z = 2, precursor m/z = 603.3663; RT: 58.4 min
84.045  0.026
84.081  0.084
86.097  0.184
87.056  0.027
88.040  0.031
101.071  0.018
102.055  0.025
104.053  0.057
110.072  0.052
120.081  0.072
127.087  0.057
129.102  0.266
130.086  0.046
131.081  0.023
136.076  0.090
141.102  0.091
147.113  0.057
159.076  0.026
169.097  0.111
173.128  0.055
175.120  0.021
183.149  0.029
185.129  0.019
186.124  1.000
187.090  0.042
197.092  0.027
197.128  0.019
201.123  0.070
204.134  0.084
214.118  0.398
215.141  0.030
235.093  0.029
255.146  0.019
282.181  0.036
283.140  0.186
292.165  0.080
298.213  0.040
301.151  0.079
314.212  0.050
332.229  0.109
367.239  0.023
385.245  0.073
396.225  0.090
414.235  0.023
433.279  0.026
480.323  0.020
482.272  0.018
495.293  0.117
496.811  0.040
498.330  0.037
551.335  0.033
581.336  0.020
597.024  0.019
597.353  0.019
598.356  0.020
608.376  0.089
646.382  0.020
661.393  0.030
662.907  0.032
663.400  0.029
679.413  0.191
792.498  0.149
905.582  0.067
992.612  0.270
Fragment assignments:
- 147.11: y1
- 204.13: y2
- 332.23: y3
- 495.29: y4
- 608.38: y5
- 679.41: y6
- 792.50: y7
- 905.58: y8
- 992.61: y9
- 496.81: y9++
- 214.12: b2
- 301.15: b3
- 414.24: b4
- 598.36: b6
- 129.10: y1-H2O
- 130.09: y1-NH3
- 197.09: b2-NH3
- 283.14: b3-H2O
- 396.23: b4-H2O
- 87.06: a1
- 186.12: a2
- 173.13: internal SL-CO
- 185.13: internal LA
- 201.12: internal SL
- 292.17: internal YK
- 298.21: internal LLA
- 385.25: internal SLLA
- 84.08: immonium K-NH3
- 86.10: immonium L/I
- 136.08: immonium Y
Plausible peptides:
1) NVSLLALYKGK: 99%
Modified residues: none; Error: +0.1 ppm; Share of listed intensity explained: 77%; From protein: Small ribosomal subunit protein uS12 (Rps23, P62267); Species: Mus musculus; Measured neutral mass: 1204.718 Da; Cleavage: one end was not made by the enzyme; Order not fixed by the main ion series: N1-V2

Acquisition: Species: Mus musculus. Sample details: strain: NRAS-mutated mouse melanoma cells; material: cultured melanoma cells; medium: HAM F-12 with 10% fetal bovine serum; extract: anti-ARAF immunoprecipitation, on-bead tryptic digest. Peptides were generated by digestion with trypsin. Mass spectrometer: Q Exactive HF-X. Fragmentation method: HCD.